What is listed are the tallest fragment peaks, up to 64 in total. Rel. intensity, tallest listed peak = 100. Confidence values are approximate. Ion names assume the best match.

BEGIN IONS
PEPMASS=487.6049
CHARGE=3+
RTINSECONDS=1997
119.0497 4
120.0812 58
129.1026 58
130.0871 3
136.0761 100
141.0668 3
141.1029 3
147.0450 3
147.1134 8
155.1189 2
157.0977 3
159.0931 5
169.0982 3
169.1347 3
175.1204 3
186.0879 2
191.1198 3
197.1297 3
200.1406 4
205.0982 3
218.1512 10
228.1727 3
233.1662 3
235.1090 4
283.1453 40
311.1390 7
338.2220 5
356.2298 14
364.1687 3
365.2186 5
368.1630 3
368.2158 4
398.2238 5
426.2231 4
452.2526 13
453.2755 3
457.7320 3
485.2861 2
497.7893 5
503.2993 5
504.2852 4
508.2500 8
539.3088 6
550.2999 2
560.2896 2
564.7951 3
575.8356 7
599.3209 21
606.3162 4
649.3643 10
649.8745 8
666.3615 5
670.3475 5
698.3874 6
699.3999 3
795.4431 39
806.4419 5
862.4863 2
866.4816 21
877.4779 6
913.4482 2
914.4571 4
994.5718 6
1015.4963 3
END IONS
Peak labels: 136.0761 is imm Y | 129.1026 is y1-H2O | 120.0812 is imm F | 283.1453 is a2 | 795.4431 is y7 | 599.3209 is y5 | 866.4816 is y8 | 356.2298 is int GVKA | 452.2526 is y4 | 649.3643 is y12^2+ | 218.1512 is y2 | 147.1134 is y1 | 575.8356 is y11^2+ | 311.1390 is b2 | 698.3874 is y6 | 994.5718 is y9 | 497.7893 is y9^2+ | 365.2186 is y3 | 398.2238 is y7^2+ | 666.3615 is b6 | 200.1406 is y2-H2O | 235.1090 is int FS | 141.1029 is int AP-CO | 169.0982 is int AP | 130.0871 is y1-NH3 | 368.1630 is b3 | 169.1347 is int PV-CO | 197.1297 is int PV | 157.0977 is int GV | 205.0982 is int FG | 228.1727 is int VK | 862.4863 is b8
Suggested sequence: YFGVKAPVFSFAK
Reliability: very high, 99%
Modifications: none
Mass error: +4.4 ppm
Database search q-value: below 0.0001
Probably co-isolated: GGAFLTGWMLHNR, charge 3, m/z 487.25; its peaks: 175.1204 is y1 | 186.0879 is b3 | 426.2231 is y3 | 539.3088 is y4 | 670.3475 is y5 | 913.4482 is y7

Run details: Sample from Desulfofundulus sp. TPOSR. Cell pellets sonicated in Tris-HCl, reduced (DTT), denatured (urea), alkylated (acrylamide), protein aggregation capture on magnetic beads, trypsin digestion, C8 cleanup; nanoLC C18 50 min gradient, Orbitrap Exploris 480 MS/MS, label-free quantification. Sample conditions: strain: TPOSR (DSM 110707); genome: GCF_011393055.1; material: cells; treatment: lactate (20 mM) as electron donor; time: mid-exponential phase. Proteolysis was carried out with trypsin. Acquisition: HCD on Orbitrap Exploris 480.